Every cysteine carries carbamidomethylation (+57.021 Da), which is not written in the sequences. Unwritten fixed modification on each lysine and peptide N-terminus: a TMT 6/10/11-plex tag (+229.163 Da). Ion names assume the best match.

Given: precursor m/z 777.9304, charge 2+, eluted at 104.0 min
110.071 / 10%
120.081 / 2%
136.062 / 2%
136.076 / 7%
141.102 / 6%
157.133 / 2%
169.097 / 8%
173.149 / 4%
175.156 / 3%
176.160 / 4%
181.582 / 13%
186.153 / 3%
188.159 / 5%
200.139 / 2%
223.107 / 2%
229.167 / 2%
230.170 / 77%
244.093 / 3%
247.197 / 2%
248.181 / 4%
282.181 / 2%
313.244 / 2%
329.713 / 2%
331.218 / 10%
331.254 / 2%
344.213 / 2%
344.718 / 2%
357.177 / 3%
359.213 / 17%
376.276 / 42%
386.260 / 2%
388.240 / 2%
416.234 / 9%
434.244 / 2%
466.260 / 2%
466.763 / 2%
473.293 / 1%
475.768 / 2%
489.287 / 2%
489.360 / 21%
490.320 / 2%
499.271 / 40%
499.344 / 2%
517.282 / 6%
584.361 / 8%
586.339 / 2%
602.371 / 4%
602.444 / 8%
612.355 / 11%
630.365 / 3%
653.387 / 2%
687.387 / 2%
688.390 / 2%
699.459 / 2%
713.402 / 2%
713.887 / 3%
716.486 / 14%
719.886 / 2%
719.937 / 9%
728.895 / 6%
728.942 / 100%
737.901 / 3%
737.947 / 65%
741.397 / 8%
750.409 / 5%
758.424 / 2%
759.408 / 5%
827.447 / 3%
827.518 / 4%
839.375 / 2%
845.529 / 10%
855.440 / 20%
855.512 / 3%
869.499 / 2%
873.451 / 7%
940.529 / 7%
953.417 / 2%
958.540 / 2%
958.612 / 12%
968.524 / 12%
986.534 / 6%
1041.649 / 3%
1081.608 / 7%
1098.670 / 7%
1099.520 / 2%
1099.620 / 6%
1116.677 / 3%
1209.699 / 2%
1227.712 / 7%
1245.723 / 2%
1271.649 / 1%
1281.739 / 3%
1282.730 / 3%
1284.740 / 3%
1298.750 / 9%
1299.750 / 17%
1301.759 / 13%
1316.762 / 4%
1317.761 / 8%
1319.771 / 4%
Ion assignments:
y1: 376.276
y2: 489.360
y3: 602.444
y4: 716.486
y5: 845.529
y6: 958.612
b1: 359.213
b2: 416.234
b5: 839.375
b6: 953.417
y4-NH3: 699.459
y5-H2O: 827.518
y7-H3PO4: 1041.649
y8-H3PO4: 1098.670
b3-H3PO4: 499.271
b4-H3PO4: 612.355
b5-H3PO4: 741.397
b6-H3PO4: 855.440
b7-H3PO4: 968.524
b8-H3PO4: 1081.608
a1: 331.218
a2: 388.240
p-H3PO4 2+: 728.942
int. EN: 244.093
int. IEN: 357.177
intact tag: 230.170
Proposed peptide: EGT(ph)IENILK - very strong, 99%
Modifications: phosphorylation on T3 | Matched intensity: 56% | Bond coverage: 8 of 8 | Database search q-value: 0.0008 | Protein match: WD repeat-containing protein 26, putative (PF3D7_0518600, Q8I3S4) | Organism: Plasmodium falciparum | Residues the ladder does not order: none

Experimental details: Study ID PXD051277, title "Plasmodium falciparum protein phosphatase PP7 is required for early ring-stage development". The sample was prepared from Plasmodium falciparum 3D7. Proteins were cut into peptides with trypsin. The spectra come from Orbitrap Eclipse, and fragmentation was by HCD.